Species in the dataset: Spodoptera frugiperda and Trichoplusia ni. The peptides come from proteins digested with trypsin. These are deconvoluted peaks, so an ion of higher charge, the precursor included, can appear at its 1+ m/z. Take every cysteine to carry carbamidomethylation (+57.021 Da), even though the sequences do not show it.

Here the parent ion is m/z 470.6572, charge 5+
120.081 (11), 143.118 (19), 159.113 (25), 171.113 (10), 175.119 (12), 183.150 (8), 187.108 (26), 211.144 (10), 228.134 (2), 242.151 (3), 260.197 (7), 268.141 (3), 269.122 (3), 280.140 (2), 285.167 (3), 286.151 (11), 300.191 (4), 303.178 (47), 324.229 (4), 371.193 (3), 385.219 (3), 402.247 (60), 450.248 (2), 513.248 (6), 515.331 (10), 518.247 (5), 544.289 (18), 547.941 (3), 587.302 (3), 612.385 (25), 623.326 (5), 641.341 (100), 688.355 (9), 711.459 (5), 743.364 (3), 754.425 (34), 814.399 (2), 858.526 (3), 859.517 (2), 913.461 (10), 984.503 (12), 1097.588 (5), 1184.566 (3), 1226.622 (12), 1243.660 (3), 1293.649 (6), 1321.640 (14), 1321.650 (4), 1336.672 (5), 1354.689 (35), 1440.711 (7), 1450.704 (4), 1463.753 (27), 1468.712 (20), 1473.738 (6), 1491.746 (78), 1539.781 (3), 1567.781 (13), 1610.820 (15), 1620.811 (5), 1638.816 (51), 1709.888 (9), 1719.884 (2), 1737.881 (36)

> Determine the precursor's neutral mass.
2348.250 Da. Working: subtract the proton mass 1.00728 from the m/z, then multiply by 5.

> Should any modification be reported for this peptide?
The answer is no.

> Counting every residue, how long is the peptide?
Peptide length = 21 residues.

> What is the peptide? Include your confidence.
AVAAHHTPQALEQHFVPLVQR 99%

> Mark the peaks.
120.08	imm F
143.12	a2
171.11	b2
175.12	y1
183.15	internal PL-CO
211.14	internal PL
228.13	internal VQ
242.15	b3
280.14	internal AAH
285.17	y2-H2O
286.15	y2-NH3
303.18	y2
371.19	internal LEQ
385.22	y3-NH3
402.25	y3
450.25	b5
515.33	y4
587.30	b6
612.39	y5
688.36	b7
711.46	y6
858.53	y7
913.46	b9
984.50	b10
1097.59	b11
1226.62	b12
1336.67	b13-H2O
1354.69	b13
1463.75	a14
1473.74	b14-H2O
1491.75	b14
1610.82	a15
1620.81	b15-H2O
1638.82	b15
1709.89	a16
1719.88	b16-H2O
1737.88	b16

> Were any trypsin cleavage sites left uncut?
None present.

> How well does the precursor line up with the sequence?
theoretical_mz=470.6573; error=-0.2 ppm.